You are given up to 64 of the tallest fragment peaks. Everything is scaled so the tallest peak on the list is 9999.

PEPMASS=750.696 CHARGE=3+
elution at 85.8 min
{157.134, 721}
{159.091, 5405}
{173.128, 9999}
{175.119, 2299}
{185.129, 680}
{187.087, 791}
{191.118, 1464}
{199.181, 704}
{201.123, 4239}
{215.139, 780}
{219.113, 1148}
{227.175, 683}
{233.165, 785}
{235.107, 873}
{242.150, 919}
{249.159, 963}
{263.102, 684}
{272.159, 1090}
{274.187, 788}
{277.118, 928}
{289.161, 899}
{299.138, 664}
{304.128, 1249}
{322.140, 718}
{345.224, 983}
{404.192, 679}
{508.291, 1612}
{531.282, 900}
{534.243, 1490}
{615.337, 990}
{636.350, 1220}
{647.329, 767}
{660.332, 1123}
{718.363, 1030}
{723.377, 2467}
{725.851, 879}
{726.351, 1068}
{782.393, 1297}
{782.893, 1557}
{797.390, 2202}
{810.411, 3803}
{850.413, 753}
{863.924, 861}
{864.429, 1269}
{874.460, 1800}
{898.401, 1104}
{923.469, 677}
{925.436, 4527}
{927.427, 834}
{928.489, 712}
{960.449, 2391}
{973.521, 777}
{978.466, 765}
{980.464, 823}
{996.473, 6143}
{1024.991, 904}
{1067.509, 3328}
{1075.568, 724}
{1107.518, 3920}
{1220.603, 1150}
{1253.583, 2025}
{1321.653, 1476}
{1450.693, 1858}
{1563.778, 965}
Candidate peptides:
1. AFGQAFEFVWAADSSQYAVR (prob. 99%)
Elemental formula: C105H144N26O30
Calculated mass: 2249.0542 Da
Matched intensity: 38%
Backbone bonds with an ion: 14 of 19
Order not fixed by the main ion series: A1-F2, G3-Q4, A5-F8
Identified fragments: 159.091: imm. W; 175.119: y1; 191.118: a2; 219.113: b2; 274.187: y2; 345.224: y3; 404.192: b4; 508.291: y4; 636.350: y5; 723.377: y6; 810.411: y7; 898.401: b8; 925.436: y8; 978.466: y9-H2O; 996.473: y9; 1067.509: y10; 1253.583: y11

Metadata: The origin of the sample is Nasonia vitripennis. Protein digestion was performed with trypsin. Recorded on Q Exactive HF.